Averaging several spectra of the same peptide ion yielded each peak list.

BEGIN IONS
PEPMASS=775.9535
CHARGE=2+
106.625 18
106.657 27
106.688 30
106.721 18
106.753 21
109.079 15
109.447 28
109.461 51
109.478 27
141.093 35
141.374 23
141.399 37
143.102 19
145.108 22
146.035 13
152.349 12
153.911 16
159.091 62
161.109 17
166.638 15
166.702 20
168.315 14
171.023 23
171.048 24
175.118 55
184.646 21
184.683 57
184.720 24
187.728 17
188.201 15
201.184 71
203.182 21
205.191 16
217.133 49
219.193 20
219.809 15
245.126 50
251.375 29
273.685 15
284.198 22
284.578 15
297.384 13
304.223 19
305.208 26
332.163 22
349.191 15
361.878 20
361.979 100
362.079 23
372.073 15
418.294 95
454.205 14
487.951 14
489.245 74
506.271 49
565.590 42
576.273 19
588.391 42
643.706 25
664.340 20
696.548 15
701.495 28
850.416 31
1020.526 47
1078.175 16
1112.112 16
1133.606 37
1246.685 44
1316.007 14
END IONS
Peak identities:
m/z 175.118: y1 +R
m/z 506.271: y4 +PFS
m/z 664.340: y6 +AS
m/z 850.416: y7 +W
m/z 1020.526: y9 +GI
m/z 1133.606: y10 +L
m/z 418.294: b1 +[iTRAQ8plex]-L
m/z 701.495: b4 +LGI
m/z 245.126: y2-NH3
m/z 489.245: y4-NH3
m/z 576.273: y5-NH3
m/z 284.198: int LGI
m/z 332.163: int SPF
m/z 159.091: immonium W
m/z 305.208: whole tag
Best hit: [iTRAQ8plex]-LLGIWASPFSR - 99%
Mods: an iTRAQ 8-plex tag on the N-terminus | Formula: C67[13C]7H115N18[15N]O17 | Theoretical neutral mass: 1549.8924 Da | Bonds covered: 6 of 10 | Stretches of unproven order: G3-I4, A6-S7, P8-S10

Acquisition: Organism(s): Arabidopsis thaliana. MS2 fragmentation method: HCD.